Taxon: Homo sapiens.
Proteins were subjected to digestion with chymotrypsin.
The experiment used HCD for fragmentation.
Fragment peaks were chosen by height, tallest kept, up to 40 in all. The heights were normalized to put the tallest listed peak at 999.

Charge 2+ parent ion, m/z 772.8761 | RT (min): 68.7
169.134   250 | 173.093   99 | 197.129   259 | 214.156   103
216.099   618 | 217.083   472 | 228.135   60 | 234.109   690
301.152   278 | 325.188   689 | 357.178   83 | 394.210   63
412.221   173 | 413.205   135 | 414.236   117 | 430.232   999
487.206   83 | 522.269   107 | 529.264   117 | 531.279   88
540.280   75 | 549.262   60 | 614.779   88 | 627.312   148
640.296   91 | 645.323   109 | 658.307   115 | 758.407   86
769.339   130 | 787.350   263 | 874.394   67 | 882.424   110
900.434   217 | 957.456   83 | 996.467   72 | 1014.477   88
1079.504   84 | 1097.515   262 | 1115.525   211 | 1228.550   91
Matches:
- TAQLDEELGGTPVQS: near certain
Chemical formula: C64H105N17O27
Calculated mass: 1543.7366 Da
Bonds covered: 11 of 14
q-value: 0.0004
Species: Homo sapiens
Order not fixed by the main ion series: T1-A2, P12-V13, Q14-S15
Ions assigned: int(PV-28) 169.134 | b2 173.093 | int(PV) 197.129 | y2-18 216.099 | y2-17 217.083 | int(VQ) 228.135 | y2 234.109 | b3 301.152 | int(PVQ) 325.188 | int(QLD) 357.178 | y4-18 412.221 | y4-17 413.205 | b4 414.236 | y4 430.232 | int(LDEE) 487.206 | b5 529.264 | y5 531.279 | y7-18 627.312 | b6-18 640.296 | y7 645.323 | b6 658.307 | y8 758.407 | b7-18 769.339 | b7 787.350 | b8-18 882.424 | b8 900.434 | b9 957.456 | b10-18 996.467 | b10 1014.477 | b11-18 1097.515 | b11 1115.525